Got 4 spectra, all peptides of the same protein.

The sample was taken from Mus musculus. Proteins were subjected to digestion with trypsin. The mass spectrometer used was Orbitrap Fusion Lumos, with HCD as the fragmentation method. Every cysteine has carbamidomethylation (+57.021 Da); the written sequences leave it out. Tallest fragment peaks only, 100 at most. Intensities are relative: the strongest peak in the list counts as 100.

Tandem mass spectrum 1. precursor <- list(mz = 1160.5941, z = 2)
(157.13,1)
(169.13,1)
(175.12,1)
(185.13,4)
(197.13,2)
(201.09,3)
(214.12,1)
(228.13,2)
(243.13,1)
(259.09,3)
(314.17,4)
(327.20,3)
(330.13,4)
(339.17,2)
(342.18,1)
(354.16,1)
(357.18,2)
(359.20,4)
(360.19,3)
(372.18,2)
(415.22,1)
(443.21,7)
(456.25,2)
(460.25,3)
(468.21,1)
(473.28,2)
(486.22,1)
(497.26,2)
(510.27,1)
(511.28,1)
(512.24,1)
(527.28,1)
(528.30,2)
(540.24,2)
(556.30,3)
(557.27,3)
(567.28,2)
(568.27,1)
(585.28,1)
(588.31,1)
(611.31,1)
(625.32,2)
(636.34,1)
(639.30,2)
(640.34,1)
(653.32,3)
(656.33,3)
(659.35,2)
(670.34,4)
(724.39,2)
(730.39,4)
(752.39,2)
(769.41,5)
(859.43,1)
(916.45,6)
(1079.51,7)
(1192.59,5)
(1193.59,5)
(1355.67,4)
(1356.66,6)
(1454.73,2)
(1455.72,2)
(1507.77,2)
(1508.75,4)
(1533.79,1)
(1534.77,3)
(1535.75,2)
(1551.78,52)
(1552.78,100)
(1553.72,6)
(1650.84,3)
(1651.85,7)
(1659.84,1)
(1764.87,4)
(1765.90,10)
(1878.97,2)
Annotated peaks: 157.13 -> a2, 175.12 -> y1, 185.13 -> b2, 314.17 -> b3, 327.20 -> internal LNV, 330.13 -> internal AEE, 339.17 -> internal ELN-H2O, 342.18 -> y3-NH3, 354.16 -> internal EEL-H2O, 357.18 -> internal ELN, 359.20 -> y3, 360.19 -> internal PVY, 372.18 -> internal EEL, 415.22 -> a4, 443.21 -> b4, 456.25 -> internal ELNV, 460.25 -> y4, 473.28 -> internal PVYL, 486.22 -> internal EELN, 528.30 -> a5, 556.30 -> b5, 588.31 -> y5, 636.34 -> internal PVYLY, 653.32 -> b6-NH3, 659.35 -> y6, 670.34 -> b6, 730.39 -> y7, 752.39 -> b7-NH3, 769.41 -> b7, 859.43 -> y8, 916.45 -> y9, 1079.51 -> y10, 1192.59 -> y11, 1193.59 -> y11 13C, 1355.67 -> y12, 1454.73 -> y13, 1455.72 -> y13 13C, 1534.77 -> y14-NH3, 1551.78 -> y14, 1650.84 -> y15
Assignment: LAEELNVPVYLYGEAAQTPSR
Confidence: secure, 99%

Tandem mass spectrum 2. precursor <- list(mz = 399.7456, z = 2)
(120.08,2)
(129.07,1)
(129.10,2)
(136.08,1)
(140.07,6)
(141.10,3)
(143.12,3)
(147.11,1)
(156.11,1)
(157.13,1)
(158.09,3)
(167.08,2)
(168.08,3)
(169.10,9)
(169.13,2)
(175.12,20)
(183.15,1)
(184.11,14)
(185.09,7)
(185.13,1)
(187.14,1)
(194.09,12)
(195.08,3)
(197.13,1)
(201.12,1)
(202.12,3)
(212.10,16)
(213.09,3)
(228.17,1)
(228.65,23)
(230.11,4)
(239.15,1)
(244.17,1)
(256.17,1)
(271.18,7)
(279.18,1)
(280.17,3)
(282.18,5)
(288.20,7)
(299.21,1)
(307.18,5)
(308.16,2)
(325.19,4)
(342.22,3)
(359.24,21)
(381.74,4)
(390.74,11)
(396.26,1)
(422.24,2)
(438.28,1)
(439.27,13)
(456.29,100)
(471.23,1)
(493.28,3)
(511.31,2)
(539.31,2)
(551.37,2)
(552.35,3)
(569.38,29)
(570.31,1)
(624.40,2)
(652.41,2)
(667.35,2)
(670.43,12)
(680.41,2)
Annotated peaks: 141.10 -> internal PA-CO, 157.13 -> internal AI-CO, 158.09 -> y1-NH3, 169.10 -> internal PA, 175.12 -> y1, 185.13 -> internal AI, 202.12 -> a2, 212.10 -> b2-H2O, 213.09 -> b2-NH3, 228.65 -> y4²⁺, 230.11 -> b2, 271.18 -> y2-NH3, 282.18 -> internal LPA, 288.20 -> y2, 325.19 -> b3-H2O, 342.22 -> y3-NH3, 359.24 -> y3, 390.74 -> parent-H2O²⁺, 422.24 -> b4-H2O, 438.28 -> y4-H2O, 439.27 -> y4-NH3, 456.29 -> y4, 493.28 -> b5-H2O, 552.35 -> y5-NH3, 569.38 -> y5, 652.41 -> y6-H2O, 670.43 -> y6
Assignment: QTLPAIR
Confidence: secure, 99%

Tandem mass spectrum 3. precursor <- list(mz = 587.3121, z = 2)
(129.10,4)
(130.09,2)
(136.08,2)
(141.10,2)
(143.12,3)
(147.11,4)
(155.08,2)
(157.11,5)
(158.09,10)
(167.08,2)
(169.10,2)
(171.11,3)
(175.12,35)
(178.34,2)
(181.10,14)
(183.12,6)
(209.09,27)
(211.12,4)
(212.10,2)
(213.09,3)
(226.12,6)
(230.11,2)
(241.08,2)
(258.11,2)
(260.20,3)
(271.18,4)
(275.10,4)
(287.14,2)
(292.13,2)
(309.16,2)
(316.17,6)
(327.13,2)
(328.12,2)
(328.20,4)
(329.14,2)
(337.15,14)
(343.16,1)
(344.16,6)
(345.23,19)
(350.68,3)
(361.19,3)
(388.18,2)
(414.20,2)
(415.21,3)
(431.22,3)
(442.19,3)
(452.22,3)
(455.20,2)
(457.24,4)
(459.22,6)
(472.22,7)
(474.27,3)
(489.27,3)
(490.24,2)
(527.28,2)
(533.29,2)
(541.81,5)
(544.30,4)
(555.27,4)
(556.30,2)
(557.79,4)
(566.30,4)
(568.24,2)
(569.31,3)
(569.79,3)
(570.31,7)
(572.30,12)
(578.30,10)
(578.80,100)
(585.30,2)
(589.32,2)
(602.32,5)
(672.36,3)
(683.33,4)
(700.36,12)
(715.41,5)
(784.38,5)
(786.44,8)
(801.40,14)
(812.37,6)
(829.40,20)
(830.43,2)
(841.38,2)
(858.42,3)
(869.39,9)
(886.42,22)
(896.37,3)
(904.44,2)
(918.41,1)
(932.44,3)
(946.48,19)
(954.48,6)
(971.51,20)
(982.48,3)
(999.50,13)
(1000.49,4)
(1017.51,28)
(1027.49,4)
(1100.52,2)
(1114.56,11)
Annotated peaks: 143.12 -> internal GL-CO, 157.11 -> y1-H2O, 158.09 -> y1-NH3, 171.11 -> internal GL, 175.12 -> y1, 211.12 -> b2-NH3, 230.11 -> internal QE-CO, 258.11 -> internal QE, 271.18 -> y2-NH3, 328.20 -> y3-NH3, 345.23 -> y3, 350.68 -> b6²⁺, 388.18 -> b3, 415.21 -> b7²⁺, 431.22 -> a4, 442.19 -> b4-NH3, 457.24 -> y4-NH3, 459.22 -> b4, 474.27 -> y4, 544.30 -> a5, 555.27 -> b5-NH3, 572.30 -> b5, 578.30 -> parent-H2O²⁺, 578.80 -> parent-NH3²⁺, 585.30 -> y5-NH3, 602.32 -> y5, 672.36 -> a6, 683.33 -> b6-NH3, 700.36 -> b6, 715.41 -> y6, 786.44 -> y7, 801.40 -> a7, 812.37 -> b7-NH3, 829.40 -> b7, 858.42 -> a8, 869.39 -> b8-NH3, 886.42 -> b8, 946.48 -> y8, 971.51 -> a9, 982.48 -> b9-NH3, 999.50 -> b9, 1000.49 -> y9-NH3, 1017.51 -> y9
Assignment: RACALQEGLR
Confidence: secure, 99%

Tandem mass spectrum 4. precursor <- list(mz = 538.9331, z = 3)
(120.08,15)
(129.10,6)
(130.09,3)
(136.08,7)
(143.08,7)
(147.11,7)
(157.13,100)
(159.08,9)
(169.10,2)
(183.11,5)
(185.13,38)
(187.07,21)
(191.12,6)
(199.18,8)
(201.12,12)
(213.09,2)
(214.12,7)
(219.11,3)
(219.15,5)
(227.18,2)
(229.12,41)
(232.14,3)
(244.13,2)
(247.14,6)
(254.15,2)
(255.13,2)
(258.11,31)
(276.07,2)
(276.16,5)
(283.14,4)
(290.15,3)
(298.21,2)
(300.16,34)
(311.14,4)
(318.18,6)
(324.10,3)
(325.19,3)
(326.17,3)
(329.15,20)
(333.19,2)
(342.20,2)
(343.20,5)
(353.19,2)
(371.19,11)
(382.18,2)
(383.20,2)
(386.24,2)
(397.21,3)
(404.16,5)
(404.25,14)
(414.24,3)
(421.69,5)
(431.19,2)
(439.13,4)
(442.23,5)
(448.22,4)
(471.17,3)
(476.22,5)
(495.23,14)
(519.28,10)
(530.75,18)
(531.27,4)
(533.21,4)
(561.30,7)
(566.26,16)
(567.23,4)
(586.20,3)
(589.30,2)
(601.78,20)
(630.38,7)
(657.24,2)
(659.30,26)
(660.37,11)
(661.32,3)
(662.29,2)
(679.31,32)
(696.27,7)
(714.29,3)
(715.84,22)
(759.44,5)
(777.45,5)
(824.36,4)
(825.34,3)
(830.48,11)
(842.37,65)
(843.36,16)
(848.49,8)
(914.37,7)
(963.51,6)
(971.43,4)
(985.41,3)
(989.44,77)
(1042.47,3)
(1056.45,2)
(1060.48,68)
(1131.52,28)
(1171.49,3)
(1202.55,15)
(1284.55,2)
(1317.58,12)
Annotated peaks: 120.08 -> Imm-F, 129.10 -> y1-H2O, 130.09 -> y1-NH3, 136.08 -> Imm-Y, 143.08 -> internal AA, 147.11 -> y1, 157.13 -> a2, 159.08 -> internal DA-CO, 185.13 -> b2, 187.07 -> internal DA, 191.12 -> internal AF-CO, 199.18 -> internal LL-CO, 201.12 -> internal LD-CO, 214.12 -> internal AAA, 219.11 -> internal AF, 227.18 -> internal LL, 229.12 -> internal LD, 244.13 -> internal DK, 258.11 -> internal DAA, 276.07 -> internal CD, 276.16 -> y2, 283.14 -> internal FY-CO, 290.15 -> internal AAF, 298.21 -> b3, 300.16 -> internal LDA, 311.14 -> internal FY, 324.10 -> internal YC, 329.15 -> internal DAAA, 342.20 -> internal LLD, 371.19 -> internal LDAA, 382.18 -> internal AFY, 386.24 -> y3-H2O, 404.25 -> y3, 421.69 -> y6²⁺, 439.13 -> internal YCD, 471.17 -> internal FYC, 495.23 -> y7²⁺, 519.28 -> y4, 530.75 -> y8²⁺, 533.21 -> internal CDKE, 566.26 -> y9²⁺, 567.23 -> internal YCDK, 586.20 -> internal FYCD, 601.78 -> y10²⁺, 659.30 -> y11²⁺, 661.32 -> b12-H2O²⁺, 662.29 -> y5-NH3, 679.31 -> y5, 715.84 -> y12²⁺, 824.36 -> y6-H2O, 842.37 -> y6, 971.43 -> y7-H2O, 989.44 -> y7, 1042.47 -> y8-H2O, 1060.48 -> y8, 1131.52 -> y9, 1202.55 -> y10, 1317.58 -> y11
Assignment: ALLDAAAFYCDKEK
Confidence: secure, 99%
Another precursor seems to contribute: VFAVVITDGR (2+), giving 232.14 -> y2, 247.14 -> b2, 318.18 -> b3, 448.22 -> y4, 561.30 -> y5, 660.37 -> y6, 759.44 -> y7, 830.48 -> y8

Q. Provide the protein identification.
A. Formimidoyltransferase-cyclodeaminase (Ftcd, Q91XD4).

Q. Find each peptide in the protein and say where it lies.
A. LAEELNVPVYLYGEAAQTPSR (115-135), QTLPAIR (136-142), ALLDAAAFYCDKEK (277-290), RACALQEGLR (436-445).

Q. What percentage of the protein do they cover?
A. Coverage by residue: 52 of 541 (10%).